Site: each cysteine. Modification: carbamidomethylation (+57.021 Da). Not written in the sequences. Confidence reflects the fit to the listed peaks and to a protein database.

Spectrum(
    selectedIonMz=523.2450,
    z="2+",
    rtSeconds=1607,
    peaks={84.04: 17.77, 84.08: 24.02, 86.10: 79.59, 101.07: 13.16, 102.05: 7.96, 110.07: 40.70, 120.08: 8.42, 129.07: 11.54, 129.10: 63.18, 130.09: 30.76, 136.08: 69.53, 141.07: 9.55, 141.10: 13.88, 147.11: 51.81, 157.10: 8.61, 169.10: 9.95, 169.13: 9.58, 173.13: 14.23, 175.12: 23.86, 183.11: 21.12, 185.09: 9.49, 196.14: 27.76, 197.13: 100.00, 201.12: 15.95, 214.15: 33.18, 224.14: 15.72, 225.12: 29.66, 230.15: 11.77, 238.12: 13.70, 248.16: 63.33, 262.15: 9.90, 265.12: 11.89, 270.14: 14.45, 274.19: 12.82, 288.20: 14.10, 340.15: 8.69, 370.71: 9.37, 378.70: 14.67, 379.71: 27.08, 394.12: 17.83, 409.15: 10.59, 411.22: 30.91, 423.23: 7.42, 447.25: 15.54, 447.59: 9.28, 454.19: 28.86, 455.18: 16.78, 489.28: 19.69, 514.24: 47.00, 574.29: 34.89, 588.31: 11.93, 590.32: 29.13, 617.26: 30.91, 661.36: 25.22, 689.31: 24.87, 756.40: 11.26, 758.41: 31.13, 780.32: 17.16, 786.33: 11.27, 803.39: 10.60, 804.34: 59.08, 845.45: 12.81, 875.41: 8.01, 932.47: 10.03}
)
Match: QLDDYYTK
P(correct): 0.99
Not ruled out: none close
PTMs: none
Calculated mass: 1044.4764 Da
Intensity explained: 56%
Bonds covered: 6 of 7
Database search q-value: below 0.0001
Precursor neutral mass: 1044.475 Da
Stretches of unproven order: Q1-L2
Annotation: 84.04 (imm. Q-NH3), 84.08 (imm. K-NH3), 86.10 (imm. L/I), 101.07 (a1), 129.10 (y1-H2O), 130.09 (y1-NH3), 136.08 (imm. Y), 147.11 (y1), 214.15 (a2), 224.14 (b2-H2O), 225.12 (b2-NH3), 230.15 (y2-H2O), 248.16 (y2), 265.12 (internal YT), 340.15 (b3-NH3), 394.12 (internal DDY), 411.22 (y3), 454.19 (b4-H2O), 455.18 (b4-NH3), 514.24 (parent-H2O^2+), 574.29 (y4), 617.26 (b5-H2O), 689.31 (y5), 780.32 (b6-H2O), 786.33 (y6-H2O), 804.34 (y6)
Further peaks fit a co-eluting peptide: LSSPATLNSR (2+, m/z 523.28): 175.12 (y1), 201.12 (b2), 262.15 (y2), 489.28 (y4), 590.32 (y5), 661.36 (y6), 758.41 (y7), 845.45 (y8), 932.47 (y9)

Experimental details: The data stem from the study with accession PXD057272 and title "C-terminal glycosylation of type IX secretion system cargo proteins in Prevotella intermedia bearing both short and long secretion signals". Sample organism: Prevotella intermedia ATCC 25611 = DSM 20706. The sample: strain: ATCC 25611; medium: brain-heart infusion and tryptic soy broth with hemin, vitamin K and cysteine; time: 24 h growth. Proteolysis: trypsin. Recorded on Orbitrap Fusion Lumos.